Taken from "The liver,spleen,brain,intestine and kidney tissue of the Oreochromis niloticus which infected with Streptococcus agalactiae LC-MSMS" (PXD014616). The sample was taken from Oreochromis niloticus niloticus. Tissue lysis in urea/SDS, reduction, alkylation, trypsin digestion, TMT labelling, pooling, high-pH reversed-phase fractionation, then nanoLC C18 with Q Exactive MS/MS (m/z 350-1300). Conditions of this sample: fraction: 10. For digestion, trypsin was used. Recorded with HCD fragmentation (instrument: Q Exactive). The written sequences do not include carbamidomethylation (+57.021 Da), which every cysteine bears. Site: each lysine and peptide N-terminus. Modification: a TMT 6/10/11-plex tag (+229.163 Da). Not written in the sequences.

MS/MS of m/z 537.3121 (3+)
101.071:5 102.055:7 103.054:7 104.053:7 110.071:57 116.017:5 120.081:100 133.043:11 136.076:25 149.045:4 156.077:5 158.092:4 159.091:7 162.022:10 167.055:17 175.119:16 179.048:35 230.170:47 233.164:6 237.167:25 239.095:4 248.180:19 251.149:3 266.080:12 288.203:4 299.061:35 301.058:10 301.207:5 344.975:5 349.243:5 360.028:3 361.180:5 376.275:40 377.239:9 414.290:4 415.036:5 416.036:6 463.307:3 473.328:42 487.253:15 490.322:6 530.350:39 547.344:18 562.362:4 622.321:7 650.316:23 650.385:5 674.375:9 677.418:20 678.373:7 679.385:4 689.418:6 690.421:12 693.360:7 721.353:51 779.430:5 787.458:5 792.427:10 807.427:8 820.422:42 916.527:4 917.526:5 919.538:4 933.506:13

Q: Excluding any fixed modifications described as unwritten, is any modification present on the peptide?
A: The answer is no.

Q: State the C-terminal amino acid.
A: Lysine, K.

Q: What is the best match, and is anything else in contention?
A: PCYAVLFGPK
Match confidence: 0.99

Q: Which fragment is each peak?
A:
- Imm-F, 120.081
- Imm-C(cam), 133.043
- Imm-Y, 136.076
- tag ion, 230.170
- y2^2+, 237.167
- y1, 376.275
- y2, 473.328
- b2, 487.253
- y3, 530.350
- a3, 622.321
- b3, 650.316
- y4, 677.418
- a4, 693.360
- b4, 721.353
- a5, 792.427
- b5, 820.422
- b6, 933.506

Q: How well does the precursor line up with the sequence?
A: The calculated m/z comes out at 537.3107, for an error of +2.5 ppm.

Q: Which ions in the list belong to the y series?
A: y1, y2, y3 and y4.

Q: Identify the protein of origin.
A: Cysteine-rich protein 2-like (CRIP2, A0A669E0G9), residues 247 to 256.

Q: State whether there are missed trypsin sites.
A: None present.